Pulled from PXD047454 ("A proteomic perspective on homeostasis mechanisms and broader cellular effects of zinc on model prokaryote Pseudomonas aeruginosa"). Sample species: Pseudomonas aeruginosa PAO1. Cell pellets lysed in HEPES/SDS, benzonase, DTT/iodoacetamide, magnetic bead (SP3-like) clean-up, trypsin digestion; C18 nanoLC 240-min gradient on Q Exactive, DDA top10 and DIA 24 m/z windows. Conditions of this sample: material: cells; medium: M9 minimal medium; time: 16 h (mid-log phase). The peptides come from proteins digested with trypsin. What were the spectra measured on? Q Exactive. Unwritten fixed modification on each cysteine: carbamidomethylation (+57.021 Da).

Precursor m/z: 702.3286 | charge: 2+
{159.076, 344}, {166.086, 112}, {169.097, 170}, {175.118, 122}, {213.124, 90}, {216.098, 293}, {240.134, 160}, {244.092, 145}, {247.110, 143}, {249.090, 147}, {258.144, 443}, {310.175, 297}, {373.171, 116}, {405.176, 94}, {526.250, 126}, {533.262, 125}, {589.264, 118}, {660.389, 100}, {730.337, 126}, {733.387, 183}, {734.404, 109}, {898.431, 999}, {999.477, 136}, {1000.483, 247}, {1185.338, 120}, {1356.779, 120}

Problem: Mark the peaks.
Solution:
* 898.43 = y8
* 258.14 = b3
* 159.08 = b2
* 310.18 = y2
* 169.10 = internal-PA
* 240.13 = b3-18
* 249.09 = internal-M[Oxidation]T
* 247.11 = internal-VM[Oxidation]
* 999.48 = y9
* 526.25 = y4
* 730.34 = y6
* 589.26 = internal-PAGFTD
* 405.18 = b4

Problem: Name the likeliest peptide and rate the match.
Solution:
  SAVM[Oxidation]TPAGFTDYK 0.99

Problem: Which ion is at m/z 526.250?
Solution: m/z 526.250 is labelled y4, which refers to the last 4 residues (TDYK), charge 1+.

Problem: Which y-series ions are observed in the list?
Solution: y2, y4, y6, y8 and y9.

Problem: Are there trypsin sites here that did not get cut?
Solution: There are none.